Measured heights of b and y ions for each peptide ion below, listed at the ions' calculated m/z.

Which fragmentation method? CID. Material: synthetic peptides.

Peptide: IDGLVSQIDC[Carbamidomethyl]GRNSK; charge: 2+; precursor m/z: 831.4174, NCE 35
1515.7220 : 5 <b14>
1428.6899 : 2 <b13>
1376.6951 : 1 <y12>
1314.6471 : 6 <b12>
1263.6110 : 6 <y11>
1164.5426 : 38 <y10>
1158.5459 : 5 <b11>
1101.5245 : 4 <b10>
1077.5106 : 14 <y9>
949.4520 : 14 <y8>
941.4938 : 19 <b9>
836.3679 : 10 <y7>
758.3646 : 41 <b14(2+)>
721.3410 : 65 <y6>
717.3619 : 100 <y13(2+)>
713.3828 : 14 <b7>
688.8512 : 5 <y12(2+)>
632.3091 : 8 <y11(2+)>
585.3243 : 7 <b6>
582.7750 : 4 <y10(2+)>
561.3104 : 8 <y5>
539.2589 : 4 <y9(2+)>
504.2889 : 5 <y4>
498.2922 : 9 <b5>
475.2296 : 3 <y8(2+)>
399.2238 : 3 <b4>
348.1878 : 2 <y3>
286.1397 : 8 <b3>
234.1448 : 1 <y2>

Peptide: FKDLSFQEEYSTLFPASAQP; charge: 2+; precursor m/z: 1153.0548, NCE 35
1990.9432 : 2 <b17>
1914.9120 : 1 <y17>
1903.9113 : 6 <b16>
1832.8741 : 2 <b15>
1801.8279 : 1 <y16>
1735.8214 : 100 <b14>
1714.7959 : 1 <y15>
1588.7529 : 54 <b13>
1567.7275 : 3 <y14>
1475.6689 : 10 <b12>
1439.6689 : 3 <y13>
1374.6212 : 8 <b11>
1310.6263 : 3 <y12>
1287.5892 : 18 <b10>
1181.5837 : 3 <y11>
1124.5259 : 18 <b9>
1095.5231 : 92 <b19(2+)>
1079.5206 : 2 <y19(2+)>
1031.4939 : 11 <b18(2+)>
1018.5204 : 8 <y10>
995.4833 : 10 <b8>
952.4593 : 4 <b16(2+)>
931.4883 : 5 <y9>
916.9407 : 2 <b15(2+)>
868.4143 : 1 <b14(2+)>
866.4407 : 6 <b7>
830.4407 : 3 <y8>
794.8801 : 1 <b13(2+)>
738.3821 : 4 <b6>
738.3381 : 4 <b12(2+)>
717.3566 : 30 <y7>
644.2982 : 1 <b10(2+)>
591.3137 : 2 <b5>
570.2882 : 35 <y6>
504.2816 : 2 <b4>
473.2354 : 1 <y5>
402.1983 : 1 <y4>
391.1976 : 1 <b3>

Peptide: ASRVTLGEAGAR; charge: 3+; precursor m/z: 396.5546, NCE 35
942.5003 : 1 <b10>
814.4418 : 8 <b8>
774.4105 : 1 <y8>
685.3992 : 11 <b7>
673.3628 : 3 <y7>
628.3777 : 39 <b6>
560.2787 : 42 <y6>
558.8096 : 3 <y11(2+)>
515.2936 : 20 <b5>
507.2724 : 1 <b11(2+)>
503.2572 : 20 <y5>
471.7538 : 5 <b10(2+)>
443.2431 : 52 <b9(2+)>
437.2431 : 1 <y9(2+)>
414.2459 : 5 <b4>
407.7245 : 28 <b8(2+)>
387.7089 : 3 <y8(2+)>
374.2146 : 96 <y4>
343.2032 : 18 <b7(2+)>
337.1850 : 14 <y7(2+)>
315.1775 : 28 <b3>
314.6925 : 28 <b6(2+)>
303.1775 : 100 <y3>
280.6430 : 27 <y6(2+)>
258.1505 : 9 <b5(2+)>
252.1323 : 4 <y5(2+)>
246.1561 : 6 <y2>
207.6266 : 1 <b4(2+)>
187.6110 : 25 <y4(2+)>
175.1190 : 4 <y1>
159.0764 : 5 <b2>
158.0924 : 1 <b3(2+)>
152.0924 : 1 <y3(2+)>

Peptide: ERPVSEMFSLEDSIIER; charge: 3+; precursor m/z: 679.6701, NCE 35
1507.6733 : 1 <b13>
1420.6414 : 1 <b12>
1339.6562 : 1 <y11>
1208.6157 : 2 <y10>
1176.5718 : 5 <b10>
1063.4877 : 14 <b9>
1061.5474 : 16 <y9>
976.4557 : 21 <b8>
974.5153 : 20 <y8>
954.4802 : 2 <y16(2+)>
931.9457 : 67 <b16(2+)>
876.4296 : 4 <y15(2+)>
861.4312 : 100 <y7>
829.3873 : 23 <b7>
778.3691 : 7 <y13(2+)>
754.3403 : 51 <b13(2+)>
734.8530 : 6 <y12(2+)>
732.3887 : 75 <y6>
710.8243 : 57 <b12(2+)>
698.3468 : 12 <b6>
670.3317 : 62 <y11(2+)>
653.3108 : 88 <b11(2+)>
617.3617 : 34 <y5>
588.7896 : 62 <b10(2+)>
569.3042 : 7 <b5>
532.2475 : 33 <b9(2+)>
531.2773 : 18 <y9(2+)>
530.3297 : 30 <y4>
488.7315 : 37 <b8(2+)>
487.7613 : 9 <y8(2+)>
482.2722 : 4 <b4>
431.2193 : 6 <y7(2+)>
417.2456 : 71 <y3>
415.1973 : 4 <b7(2+)>
383.2037 : 1 <b3>
366.6980 : 1 <y6(2+)>
309.1845 : 2 <y5(2+)>
304.1616 : 25 <y2>
286.1510 : 5 <b2>
285.1557 : 2 <b5(2+)>
209.1264 : 1 <y3(2+)>

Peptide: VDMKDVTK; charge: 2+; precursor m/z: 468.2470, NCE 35
836.4182 : 8 <y7>
789.3811 : 7 <b7>
721.3913 : 31 <y6>
688.3334 : 3 <b6>
590.3508 : 16 <y5>
589.2650 : 14 <b5>
474.2381 : 1 <b4>
462.2558 : 12 <y4>
418.7128 : 30 <y7(2+)>
395.1942 : 1 <b7(2+)>
361.1993 : 100 <y6(2+)>
347.2289 : 15 <y3>
346.1431 : 1 <b3>
295.6790 : 1 <y5(2+)>
248.1605 : 3 <y2>
215.1026 : 9 <b2>
147.1128 : 3 <y1>

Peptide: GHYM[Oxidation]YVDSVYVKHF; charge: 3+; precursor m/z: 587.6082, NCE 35
1068.4456 : 3 <b9>
994.4993 : 7 <y8>
969.3771 : 11 <b8>
882.3451 : 10 <b7>
879.4723 : 7 <y7>
798.3692 : 11 <b13(2+)>
792.4403 : 4 <y6>
783.8685 : 69 <y12(2+)>
767.3181 : 9 <b6>
729.8397 : 1 <b12(2+)>
702.3369 : 3 <y11(2+)>
693.3719 : 50 <y5>
668.2497 : 55 <b5>
628.8192 : 2 <y10(2+)>
616.2581 : 3 <b10(2+)>
534.7264 : 4 <b9(2+)>
530.3085 : 40 <y4>
505.1864 : 100 <b4>
497.7533 : 22 <y8(2+)>
485.1922 : 9 <b8(2+)>
440.2398 : 46 <y7(2+)>
431.2401 : 6 <y3>
396.7238 : 8 <y6(2+)>
384.1627 : 14 <b6(2+)>
358.1510 : 16 <b3>
347.1896 : 14 <y5(2+)>
334.6285 : 4 <b5(2+)>
303.1452 : 12 <y2>
253.0968 : 1 <b4(2+)>
216.1237 : 1 <y3(2+)>
195.0876 : 3 <b2>
166.0863 : 1 <y1>